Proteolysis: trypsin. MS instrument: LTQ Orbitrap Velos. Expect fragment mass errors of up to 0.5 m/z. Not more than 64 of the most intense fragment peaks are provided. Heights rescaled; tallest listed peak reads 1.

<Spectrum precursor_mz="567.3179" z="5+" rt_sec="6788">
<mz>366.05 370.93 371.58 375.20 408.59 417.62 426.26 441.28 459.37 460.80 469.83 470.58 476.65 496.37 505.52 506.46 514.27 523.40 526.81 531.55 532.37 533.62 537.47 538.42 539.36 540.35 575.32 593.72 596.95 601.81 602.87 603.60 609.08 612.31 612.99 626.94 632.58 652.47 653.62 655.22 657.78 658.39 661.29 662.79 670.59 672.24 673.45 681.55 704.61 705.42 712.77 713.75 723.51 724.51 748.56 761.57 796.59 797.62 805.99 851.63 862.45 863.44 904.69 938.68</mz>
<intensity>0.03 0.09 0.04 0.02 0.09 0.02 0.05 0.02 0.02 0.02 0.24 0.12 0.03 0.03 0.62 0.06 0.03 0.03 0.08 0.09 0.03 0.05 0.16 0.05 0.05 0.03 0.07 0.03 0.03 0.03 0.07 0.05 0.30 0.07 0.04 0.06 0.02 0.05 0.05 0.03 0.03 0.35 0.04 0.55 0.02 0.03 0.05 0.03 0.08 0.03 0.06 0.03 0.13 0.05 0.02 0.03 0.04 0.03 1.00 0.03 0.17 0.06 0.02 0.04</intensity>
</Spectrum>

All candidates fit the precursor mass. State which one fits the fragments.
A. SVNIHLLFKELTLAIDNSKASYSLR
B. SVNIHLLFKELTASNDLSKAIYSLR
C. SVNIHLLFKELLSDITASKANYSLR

(C)

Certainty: 99%
Assignments: 375.20 [y3], 469.83 [y8(2+)], 505.52 [y9(2+)], 526.81 [b9(2+)], 537.47 [b14(3+)], 609.08 [b16(3+)], 652.47 [y5], 704.61 [b12(2+) or y13-H2O(2+)], 723.51 [y6], 724.51 [y6 M+1], 862.45 [b15(2+)]